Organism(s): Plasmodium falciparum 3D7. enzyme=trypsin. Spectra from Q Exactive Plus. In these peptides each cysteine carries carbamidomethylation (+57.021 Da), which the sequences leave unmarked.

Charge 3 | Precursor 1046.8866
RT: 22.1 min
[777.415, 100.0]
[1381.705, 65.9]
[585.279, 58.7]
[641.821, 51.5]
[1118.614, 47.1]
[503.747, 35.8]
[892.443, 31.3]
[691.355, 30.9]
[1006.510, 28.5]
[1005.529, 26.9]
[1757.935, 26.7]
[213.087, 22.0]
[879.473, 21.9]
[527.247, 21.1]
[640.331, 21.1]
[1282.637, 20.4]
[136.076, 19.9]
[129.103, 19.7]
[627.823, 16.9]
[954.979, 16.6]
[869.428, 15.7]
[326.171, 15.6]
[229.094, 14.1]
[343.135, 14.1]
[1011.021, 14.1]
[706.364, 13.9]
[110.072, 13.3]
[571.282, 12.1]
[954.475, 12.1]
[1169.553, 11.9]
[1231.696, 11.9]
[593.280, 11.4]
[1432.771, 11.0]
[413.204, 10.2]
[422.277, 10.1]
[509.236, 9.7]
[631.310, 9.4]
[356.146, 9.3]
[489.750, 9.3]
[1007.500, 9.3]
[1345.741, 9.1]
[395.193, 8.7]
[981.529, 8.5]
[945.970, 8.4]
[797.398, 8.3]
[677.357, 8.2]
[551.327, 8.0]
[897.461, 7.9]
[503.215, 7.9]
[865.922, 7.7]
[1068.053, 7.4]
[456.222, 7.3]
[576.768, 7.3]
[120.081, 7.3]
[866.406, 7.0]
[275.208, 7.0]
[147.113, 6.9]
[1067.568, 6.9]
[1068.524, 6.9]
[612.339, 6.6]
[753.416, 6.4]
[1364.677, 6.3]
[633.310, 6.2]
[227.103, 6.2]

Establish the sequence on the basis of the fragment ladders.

The precursor, m/z 1046.8866 with charge state 3+, has neutral mass 3137.638 Da.

y fragments, read from the C-terminus, starting with one water and one proton (19.018):
y1 147.113: +128.095 = K
y2 275.208: +128.095 = K
y3 422.277: +147.069 = F
y 777.415: +355.138 = unidentified residues
y 892.443: +115.028 = D
y 1005.529: +113.086 = L/I
y 1118.614: +113.085 = L/I
y 1231.696: +113.082 = L/I
y 1345.741: +114.045 = N
y 1432.771: +87.030 = S
y 1757.935: +325.164 = unidentified residues
Intact peptide (MH+) less the final y ion: 1380.71 = unidentified residues

b ladder as read from the N-terminus, with a proton (1.007) as the base:
b2 229.094: +228.087 = tentatively M + P, or N + N, order unknown
b3 343.135: +114.041 = N
b4 456.222: +113.087 = L/I
b5 593.280: +137.058 = H
b6 706.364: +113.084 = L/I
b7 869.428: +163.064 = Y
b9 1169.553: +300.125 = tentatively H + Y, or N + W, order unknown
b10 1282.637: +113.084 = L/I
b11 1381.705: +99.068 = V

From these steps alone: <228.087>NLHLY<300.125>LV<325.164>SNLLLD<355.138>FKK. Each L may be isoleucine.

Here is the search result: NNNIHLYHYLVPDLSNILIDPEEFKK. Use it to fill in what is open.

228.087 = NN (calculated 228.086)
300.125 = HY (calculated 300.122)
325.164 = PDL (calculated 325.164)
355.138 = PEE (calculated 355.138)
Its calculated mass is 3137.619 Da, and the precursor gives 3137.638.

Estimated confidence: 0.99
Ion assignments:
- 110.072: immonium H
- 120.081: immonium F
- 129.103: y1-H2O
- 136.076: immonium Y
- 147.113: y1
- 213.087: internal PD
- 227.103: internal PE
- 229.094: b2
- 275.208: y2
- 326.171: internal PDL
- 343.135: b3
- 356.146: internal PEE
- 413.204: internal PDLS
- 422.277: y3
- 456.222: b4
- 503.215: internal PEEF
- 503.747: b8++
- 527.247: internal PDLSN
- 576.768: b9-NH3++
- 585.279: b9++
- 593.280: b5
- 631.310: internal PEEFK
- 633.310: b10-NH3++
- 640.331: internal PDLSNI
- 641.821: b10++
- 691.355: b11++
- 706.364: b6
- 777.415: y6
- 797.398: b13++
- 869.428: b7
- 879.473: y15++
- 892.443: y7
- 897.461: b15++
- 945.970: b16-NH3++
- 954.475: b16++
- 954.979: b16++ iso1
- 1005.529: y8
- 1011.021: b17++
- 1067.568: b18++
- 1118.614: y9
- 1169.553: b9
- 1231.696: y10
- 1282.637: b10
- 1345.741: y11
- 1364.677: b11-NH3
- 1381.705: b11
- 1432.771: y12
- 1757.935: y15